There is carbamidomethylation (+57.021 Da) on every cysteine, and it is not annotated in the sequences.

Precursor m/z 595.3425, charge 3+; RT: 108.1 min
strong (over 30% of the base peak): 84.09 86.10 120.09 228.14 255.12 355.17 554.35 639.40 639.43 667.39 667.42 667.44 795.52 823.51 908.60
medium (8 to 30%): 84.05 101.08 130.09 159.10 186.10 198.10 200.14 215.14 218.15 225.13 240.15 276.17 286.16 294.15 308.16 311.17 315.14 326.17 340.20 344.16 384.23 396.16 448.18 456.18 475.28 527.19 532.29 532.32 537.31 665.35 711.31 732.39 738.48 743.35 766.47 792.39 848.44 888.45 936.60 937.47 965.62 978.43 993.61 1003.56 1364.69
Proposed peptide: RLNIGLVGLGCVGSAVAK (99%)
Elemental formula: C77H138N24O22S
Bonds covered: 10 of 17
Species: Helicobacter pylori
Precursor neutral mass: 1783.006 Da
Stretches of unproven order: R1-N3, I4-G5, C11-V12, S14-V16, A17-K18
Explained peaks:
218.15 → y2
384.23 → b3
475.28 → y5
532.32 → y6
537.31 → b5-NH3
554.35 → b5
639.43 → a6
667.42 → b6
766.47 → b7
795.52 → a8
823.51 → b8
848.44 → y9
908.60 → a9
936.60 → b9
965.62 → a10
993.61 → b10

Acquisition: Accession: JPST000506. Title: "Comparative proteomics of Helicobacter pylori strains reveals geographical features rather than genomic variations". Sample conditions: organism: Helicobacter pylori. Proteins were subjected to digestion with trypsin.